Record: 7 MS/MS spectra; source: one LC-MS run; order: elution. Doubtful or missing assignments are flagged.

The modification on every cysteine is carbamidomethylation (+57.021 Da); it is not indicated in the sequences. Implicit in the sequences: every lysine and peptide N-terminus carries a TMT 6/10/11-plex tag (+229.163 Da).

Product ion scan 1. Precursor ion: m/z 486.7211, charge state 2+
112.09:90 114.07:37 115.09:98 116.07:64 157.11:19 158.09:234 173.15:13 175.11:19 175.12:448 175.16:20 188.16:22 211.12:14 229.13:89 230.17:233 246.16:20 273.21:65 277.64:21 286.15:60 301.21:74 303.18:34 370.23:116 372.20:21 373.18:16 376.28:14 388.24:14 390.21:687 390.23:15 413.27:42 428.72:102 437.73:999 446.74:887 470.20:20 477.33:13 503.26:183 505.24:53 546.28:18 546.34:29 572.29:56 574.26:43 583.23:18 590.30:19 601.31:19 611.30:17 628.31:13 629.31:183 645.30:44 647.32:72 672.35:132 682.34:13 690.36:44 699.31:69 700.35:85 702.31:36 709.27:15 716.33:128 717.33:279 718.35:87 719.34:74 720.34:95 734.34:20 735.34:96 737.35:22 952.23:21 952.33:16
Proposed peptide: AS(ph)DSGAR [0.98]
Calculated mass: 971.4276 Da
Matched intensity: 54%
Taxon: Chlamydomonas reinhardtii
Order not fixed by the main ion series: none
Assigned peaks: {"imm. R-NH3": 112.09, "y1-H2O": 157.11, "y1-NH3": 158.09, "y1": 175.12, "y2-NH3": 229.13, "intact tag": 230.17, "y2": 246.16, "a1": 273.21, "y3-NH3": 286.15, "b1": 301.21, "y3": 303.18, "b2-H3PO4": 370.23, "y4-H2O": 372.20, "y4-NH3": 373.18, "y4": 390.21, "precursor-H3PO4(2+)": 437.73, "y5": 505.24, "b4-H3PO4": 572.29, "y6-H3PO4": 574.26, "b3": 583.23, "b5-H3PO4": 629.31, "b5-H2O": 709.27}

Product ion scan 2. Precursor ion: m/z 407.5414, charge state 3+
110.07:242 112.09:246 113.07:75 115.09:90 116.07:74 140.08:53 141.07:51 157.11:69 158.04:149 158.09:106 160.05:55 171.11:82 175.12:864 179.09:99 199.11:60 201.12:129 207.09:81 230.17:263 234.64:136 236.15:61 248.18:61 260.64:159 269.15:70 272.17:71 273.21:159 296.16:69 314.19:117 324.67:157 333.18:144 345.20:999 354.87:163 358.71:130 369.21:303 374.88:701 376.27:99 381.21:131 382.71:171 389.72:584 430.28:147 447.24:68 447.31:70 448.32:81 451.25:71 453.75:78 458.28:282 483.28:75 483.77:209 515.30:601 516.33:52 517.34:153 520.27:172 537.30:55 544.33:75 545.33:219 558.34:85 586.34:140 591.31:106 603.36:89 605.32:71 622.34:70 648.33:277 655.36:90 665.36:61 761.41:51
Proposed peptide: DLGAS(ph)HRR [0.85]
Calculated mass: 1219.6026 Da
Matched intensity: 57%
Taxon: Chlamydomonas reinhardtii
Order not fixed by the main ion series: H6-R7
Assigned peaks: {"imm. H": 110.07, "imm. R-NH3": 112.09, "y1-H2O": 157.11, "y1-NH3": 158.09, "int(LG)": 171.11, "y1": 175.12, "intact tag": 230.17, "y3(2+)": 234.64, "y4-H3PO4(2+)": 269.15, "y2-NH3": 314.19, "y6-H3PO4(2+)": 333.18, "b1": 345.20, "precursor-H3PO4(3+)": 374.88, "y7-H3PO4(2+)": 389.72, "a2": 430.28, "y3-NH3": 451.25, "b2": 458.28, "b3": 515.30, "y4-H3PO4": 537.30, "a4": 558.34, "b4": 586.34, "b5-H3PO4": 655.36, "y6-H3PO4": 665.36}

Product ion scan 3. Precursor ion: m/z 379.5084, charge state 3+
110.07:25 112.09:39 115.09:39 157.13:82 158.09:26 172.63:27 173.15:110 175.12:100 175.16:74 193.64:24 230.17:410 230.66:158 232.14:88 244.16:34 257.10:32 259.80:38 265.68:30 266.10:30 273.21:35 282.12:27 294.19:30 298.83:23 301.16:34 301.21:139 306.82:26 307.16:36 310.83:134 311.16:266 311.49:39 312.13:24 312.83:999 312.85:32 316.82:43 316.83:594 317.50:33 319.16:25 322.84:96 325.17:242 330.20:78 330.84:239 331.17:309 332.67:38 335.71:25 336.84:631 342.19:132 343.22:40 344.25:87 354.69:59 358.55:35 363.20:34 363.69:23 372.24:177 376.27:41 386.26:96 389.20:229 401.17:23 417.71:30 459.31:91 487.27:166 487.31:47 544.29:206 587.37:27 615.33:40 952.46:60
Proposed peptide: unassigned

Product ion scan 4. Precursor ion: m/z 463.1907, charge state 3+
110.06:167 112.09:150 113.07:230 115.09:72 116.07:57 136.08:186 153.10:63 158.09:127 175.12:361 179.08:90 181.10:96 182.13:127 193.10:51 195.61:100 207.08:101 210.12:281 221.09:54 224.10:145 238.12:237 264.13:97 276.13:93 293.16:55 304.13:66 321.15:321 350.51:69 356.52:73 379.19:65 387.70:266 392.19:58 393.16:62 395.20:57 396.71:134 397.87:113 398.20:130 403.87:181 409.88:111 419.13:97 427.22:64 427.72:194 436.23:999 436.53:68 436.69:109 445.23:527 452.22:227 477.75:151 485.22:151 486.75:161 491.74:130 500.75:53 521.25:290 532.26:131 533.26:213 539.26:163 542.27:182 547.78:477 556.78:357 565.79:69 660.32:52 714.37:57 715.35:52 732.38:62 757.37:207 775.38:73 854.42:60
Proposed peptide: no confident match

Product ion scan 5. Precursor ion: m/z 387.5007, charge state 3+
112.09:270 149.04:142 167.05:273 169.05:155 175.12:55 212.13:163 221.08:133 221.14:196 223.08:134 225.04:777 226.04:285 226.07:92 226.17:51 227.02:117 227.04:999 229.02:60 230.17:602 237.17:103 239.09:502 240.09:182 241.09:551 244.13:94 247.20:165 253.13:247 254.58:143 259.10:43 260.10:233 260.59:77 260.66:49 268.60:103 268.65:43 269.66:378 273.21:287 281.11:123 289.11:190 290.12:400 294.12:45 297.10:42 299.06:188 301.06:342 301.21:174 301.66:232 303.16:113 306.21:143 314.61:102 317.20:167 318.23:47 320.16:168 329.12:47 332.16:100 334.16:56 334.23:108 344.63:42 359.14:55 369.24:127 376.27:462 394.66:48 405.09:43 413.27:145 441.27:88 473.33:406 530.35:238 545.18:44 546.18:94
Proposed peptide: not identified

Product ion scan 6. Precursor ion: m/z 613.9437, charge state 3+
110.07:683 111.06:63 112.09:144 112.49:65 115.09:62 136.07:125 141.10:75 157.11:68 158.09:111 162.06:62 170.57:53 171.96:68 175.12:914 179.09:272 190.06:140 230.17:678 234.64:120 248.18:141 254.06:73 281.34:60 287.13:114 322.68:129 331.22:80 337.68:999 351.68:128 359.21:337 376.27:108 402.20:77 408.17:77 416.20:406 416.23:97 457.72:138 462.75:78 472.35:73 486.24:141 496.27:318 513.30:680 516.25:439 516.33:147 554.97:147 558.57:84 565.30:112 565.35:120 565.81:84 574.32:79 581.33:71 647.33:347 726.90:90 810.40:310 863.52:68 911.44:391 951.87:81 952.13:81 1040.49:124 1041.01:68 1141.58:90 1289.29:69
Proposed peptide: EHS(ph)HETYTELER [0.98]
Calculated mass: 1838.8039 Da
Matched intensity: 49%
Taxon: Chlamydomonas reinhardtii
Order not fixed by the main ion series: S3-H4, T8-E11
Assigned peaks: {"imm. H": 110.07, "imm. R-NH3": 112.09, "imm. Y": 136.07, "y1-H2O": 157.11, "y1-NH3": 158.09, "y1": 175.12, "intact tag": 230.17, "y2-NH3": 287.13, "a1": 331.22, "b4-H3PO4(2+)": 351.68, "b1": 359.21, "b5-H3PO4(2+)": 416.20, "b2": 496.27, "b3-H3PO4": 565.30, "y5": 647.33, "y6": 810.40, "y7": 911.44, "y8": 1040.49}

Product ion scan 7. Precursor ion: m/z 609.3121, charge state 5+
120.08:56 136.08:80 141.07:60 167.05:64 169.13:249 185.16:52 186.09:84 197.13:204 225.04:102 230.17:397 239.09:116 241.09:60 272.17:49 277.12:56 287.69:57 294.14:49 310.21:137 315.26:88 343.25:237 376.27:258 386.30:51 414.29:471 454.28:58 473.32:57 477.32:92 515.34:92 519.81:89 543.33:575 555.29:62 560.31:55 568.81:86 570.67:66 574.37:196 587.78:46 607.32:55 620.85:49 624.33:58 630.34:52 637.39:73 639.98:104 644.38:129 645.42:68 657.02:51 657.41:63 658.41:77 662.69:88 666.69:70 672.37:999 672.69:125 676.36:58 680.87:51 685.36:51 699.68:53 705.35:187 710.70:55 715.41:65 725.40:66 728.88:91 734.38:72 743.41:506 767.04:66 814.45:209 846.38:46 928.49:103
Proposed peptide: unknown

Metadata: The sample was obtained from Chlamydomonas reinhardtii. Flagella proteins separated by SDS-PAGE, in-gel trypsin digestion, TMT 6-plex labelling, high-pH reversed-phase fractionation (8 fractions) or Fe-NTA phosphopeptide enrichment; nanoLC C18 on Q Exactive Plus or Orbitrap Fusion. Recorded for this sample: method: TMT 6-plex, Q Exactive Plus. Digestion protease: trypsin. Fragmentation used: HCD.